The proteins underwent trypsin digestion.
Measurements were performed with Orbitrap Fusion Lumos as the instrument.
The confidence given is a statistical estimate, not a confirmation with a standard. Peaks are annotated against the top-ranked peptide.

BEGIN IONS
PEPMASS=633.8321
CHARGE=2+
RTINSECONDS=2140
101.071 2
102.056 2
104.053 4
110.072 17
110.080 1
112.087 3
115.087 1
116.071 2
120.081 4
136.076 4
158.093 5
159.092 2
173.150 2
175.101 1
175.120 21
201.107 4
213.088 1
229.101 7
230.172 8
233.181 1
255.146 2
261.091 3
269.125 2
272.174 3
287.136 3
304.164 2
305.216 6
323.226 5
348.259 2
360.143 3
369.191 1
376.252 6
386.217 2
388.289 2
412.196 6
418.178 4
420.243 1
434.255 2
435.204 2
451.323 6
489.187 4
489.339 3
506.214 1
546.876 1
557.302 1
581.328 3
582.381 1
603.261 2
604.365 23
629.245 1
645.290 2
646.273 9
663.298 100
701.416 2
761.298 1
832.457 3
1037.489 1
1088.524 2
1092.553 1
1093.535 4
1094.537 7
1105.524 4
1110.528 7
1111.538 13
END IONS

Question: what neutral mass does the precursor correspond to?
It is 1265.650 Da, since (m/z − 1.00728) × 2 gives that value.

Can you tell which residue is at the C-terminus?
That is arginine (R).

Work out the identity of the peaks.
102.056 imm(E) | 104.053 imm(M) | 112.087 imm(R-NH3) | 158.093 y1-NH3 | 175.120 y1 | 201.107 int. PM-CO | 213.088 int. DP | 229.101 int. PM | 261.091 int. ME | 287.136 y2-NH3 | 304.164 y2 | 305.216 intact tag | 348.259 a1 | 360.143 int. PMM | 376.252 b1 | 418.178 y3-NH3 | 435.204 y3 | 489.187 int. PMME | 489.339 b2 | 604.365 b3 | 645.290 y5-H2O | 646.273 y5-NH3 | 663.298 y5 | 701.416 b4 | 761.298 y6-NH3 | 832.457 b5 | 1092.553 b7

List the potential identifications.
(tmtpro)-ALDPMMER (confidence 0.99)

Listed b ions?
b1, b2, b3, b4, b5 and b7.

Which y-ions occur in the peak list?
y1, y2, y3 and y5.